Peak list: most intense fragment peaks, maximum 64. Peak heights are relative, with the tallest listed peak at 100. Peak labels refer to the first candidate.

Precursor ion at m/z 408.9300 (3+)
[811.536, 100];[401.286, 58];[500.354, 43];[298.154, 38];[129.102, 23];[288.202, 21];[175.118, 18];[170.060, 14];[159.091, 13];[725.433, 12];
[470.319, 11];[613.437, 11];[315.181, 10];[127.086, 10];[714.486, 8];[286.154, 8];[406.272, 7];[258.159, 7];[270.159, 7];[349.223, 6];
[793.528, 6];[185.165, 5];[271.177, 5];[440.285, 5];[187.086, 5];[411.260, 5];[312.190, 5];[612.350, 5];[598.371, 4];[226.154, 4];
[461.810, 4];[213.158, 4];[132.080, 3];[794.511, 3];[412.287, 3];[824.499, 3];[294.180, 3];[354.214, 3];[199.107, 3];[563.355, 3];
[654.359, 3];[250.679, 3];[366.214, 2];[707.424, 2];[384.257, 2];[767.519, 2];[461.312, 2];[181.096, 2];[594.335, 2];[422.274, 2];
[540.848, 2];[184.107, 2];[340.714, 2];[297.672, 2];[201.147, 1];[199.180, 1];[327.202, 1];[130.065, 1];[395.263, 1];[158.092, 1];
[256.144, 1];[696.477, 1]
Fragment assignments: 175.118 is y1 +R; 288.202 is y2 +L; 401.286 is y3 +I; 201.147 is y3++; 500.354 is y4 +V; 250.679 is y4++; 613.437 is y5 +L; 714.486 is y6 +T; 811.536 is y7 +P; 406.272 is y7++; 470.319 is y8++ +K; 563.355 is y9++ +W; 286.154 is b2 +VW; 612.350 is b5 +KPT; 725.433 is b6 +L; 824.499 is b7 +V; 158.092 is y1-NH3; 271.177 is y2-NH3; 384.257 is y3-NH3; 696.477 is y6-H2O; 793.528 is y7-H2O; 794.511 is y7-NH3; 461.312 is y8-H2O++; 461.810 is y8-NH3++; 594.335 is b5-H2O; 297.672 is b5-H2O++; 707.424 is b6-H2O; 354.214 is b6-H2O++; 258.159 is a2; 181.096 is int. PT-H2O; 185.165 is int. LV-CO; 199.107 is int. PT; 213.158 is int. LV; 226.154 is int. KP; 294.180 is int. PTL-H2O; 312.190 is int. PTL; 315.181 is int. WK; 327.202 is int. KPT; 411.260 is int. PTLV; 440.285 is int. KPTL; 159.091 is imm W
Peptide call: VWKPTLVILR (high, 99%)
Formula: C60H101N15O12; Precursor error: -5.9 ppm; Bonds covered: 9 of 9; Protein's organism: Homo sapiens; Precursor neutral mass: 1223.768 Da; Stretches of unproven order: none

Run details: Taxonomy: Homo sapiens. Ion dissociation was performed by HCD.